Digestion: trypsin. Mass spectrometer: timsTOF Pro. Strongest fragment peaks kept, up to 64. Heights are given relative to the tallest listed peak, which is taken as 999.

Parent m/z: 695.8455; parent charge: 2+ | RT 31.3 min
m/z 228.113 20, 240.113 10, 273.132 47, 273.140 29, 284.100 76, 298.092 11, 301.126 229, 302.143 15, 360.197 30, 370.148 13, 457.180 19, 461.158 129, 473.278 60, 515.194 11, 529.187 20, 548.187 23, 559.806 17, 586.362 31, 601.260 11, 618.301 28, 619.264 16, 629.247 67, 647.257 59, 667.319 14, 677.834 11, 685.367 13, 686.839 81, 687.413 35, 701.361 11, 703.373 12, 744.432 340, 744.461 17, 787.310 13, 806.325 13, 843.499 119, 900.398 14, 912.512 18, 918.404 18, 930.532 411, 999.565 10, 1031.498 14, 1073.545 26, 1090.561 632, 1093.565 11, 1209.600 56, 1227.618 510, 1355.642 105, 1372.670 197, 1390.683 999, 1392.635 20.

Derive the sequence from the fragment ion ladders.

The precursor sits at m/z 695.8455 with charge 2+, so the neutral mass is 1389.676 Da.

y ions in order from the C-terminus, measured from water plus a proton (19.018):
y ion 360.197: +341.179 = an unassigned stretch
y ion 473.278: +113.081 = L/I
y ion 586.362: +113.084 = L/I
y ion 687.413: +101.051 = T
y ion 744.432: +57.019 = G
y ion 843.499: +99.067 = V
y ion 930.532: +87.033 = S
y ion 1090.561: +160.029 = C(+57.02)
y ion 1227.618: +137.057 = H
From the final y ion to the full peptide (MH+): 163.07 = Y

b ions in order from the N-terminus, measured from a proton (1.007):
b2 301.126: +300.119 = a gap that fits H + Y, or N + W (order open)
b3 461.158: +160.032 = C(+57.02)
b4 548.187: +87.029 = S
b5 647.257: +99.070 = V
b ion 918.404: +271.147 = a gap that fits D + R (order open)
b ion 1031.498: +113.094 = L/I
End of the b ladder to MH+ - H2O: 341.18 = an unassigned stretch

Putting the steps together: YHC[Carbamidomethyl]SVGTLL<341.179>. This is not a full sequence. L = Leu or Ile.

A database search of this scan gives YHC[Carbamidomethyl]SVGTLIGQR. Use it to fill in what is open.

341.179: GQR, 341.181 by calculation
The whole peptide comes to 1389.682 Da, against 1389.676 measured.

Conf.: almost certain, 99%
Marked peaks: a2+ at 273.132, int. HC[Carbamidomethyl] at 298.092, b2+ at 301.126, y3+ at 360.197, b3+ at 461.158, y4+ at 473.278, b4+ at 548.187, y5+ at 586.362, a5+ at 619.264, b5-H2O+ at 629.247, b5+ at 647.257, precursor-H2O++ at 686.839, y6+ at 687.413, y7+ at 744.432, b7-H2O+ at 787.310, y8+ at 843.499, b8-H2O+ at 900.398, y9-H2O+ at 912.512, b8+ at 918.404, y9+ at 930.532, b9+ at 1031.498, y10-NH3+ at 1073.545, y10+ at 1090.561, y11-H2O+ at 1209.600, y11+ at 1227.618, precursor+ at 1390.683